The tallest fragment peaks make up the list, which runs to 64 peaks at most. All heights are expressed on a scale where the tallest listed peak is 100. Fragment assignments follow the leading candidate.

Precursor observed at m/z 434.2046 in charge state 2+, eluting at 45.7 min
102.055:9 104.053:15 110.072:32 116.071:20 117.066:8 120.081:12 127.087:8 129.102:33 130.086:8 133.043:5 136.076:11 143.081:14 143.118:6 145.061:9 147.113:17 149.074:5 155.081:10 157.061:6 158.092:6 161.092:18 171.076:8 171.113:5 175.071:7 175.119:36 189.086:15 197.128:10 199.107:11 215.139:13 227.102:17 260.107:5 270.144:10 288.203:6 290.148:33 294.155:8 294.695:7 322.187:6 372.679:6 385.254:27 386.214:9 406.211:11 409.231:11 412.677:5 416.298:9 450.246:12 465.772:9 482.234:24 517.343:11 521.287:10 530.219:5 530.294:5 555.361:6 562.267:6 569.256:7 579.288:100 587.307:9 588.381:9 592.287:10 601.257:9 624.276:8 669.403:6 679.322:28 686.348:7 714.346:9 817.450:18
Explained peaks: {"129.102": "y(1)-18", "130.086": "y(1)-17", "133.043": "imm. C(cam)", "147.113": "y(1)", "161.092": "a(2)", "171.076": "b(2)-18", "189.086": "b(2)", "406.211": "y(3)", "592.287": "y(4)", "679.322": "y(5)"}
Peptide: STSWC(+57.02)VK
Certainty: fairly confident, 90%
Mods: carbamidomethylation on C5
Elemental formula: C37H58N10O12S
Calculated mass: 866.3956 Da
Precursor error: -1.1 ppm
Intensity explained: 18%
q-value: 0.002
From protein: VPS10 domain-containing receptor SorCS2 (Sorcs2, Q9EPR5)
Looks chimeric with: SGPELGGDATIRK, 3+, precursor 434.23. Ions: b(2) 145.061, y(3) 416.298, y(4) 517.343, y(5) 588.381, y(8) 817.450

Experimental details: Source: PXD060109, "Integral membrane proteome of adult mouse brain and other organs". Derived from Mus musculus. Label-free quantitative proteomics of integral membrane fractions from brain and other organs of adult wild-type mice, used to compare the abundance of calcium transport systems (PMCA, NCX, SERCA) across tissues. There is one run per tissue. The sample: genotype: wild type; material: forebrain; extract: integral membrane fraction (carbonate-extracted); time: adult. The protein sample was treated with trypsin for digestion.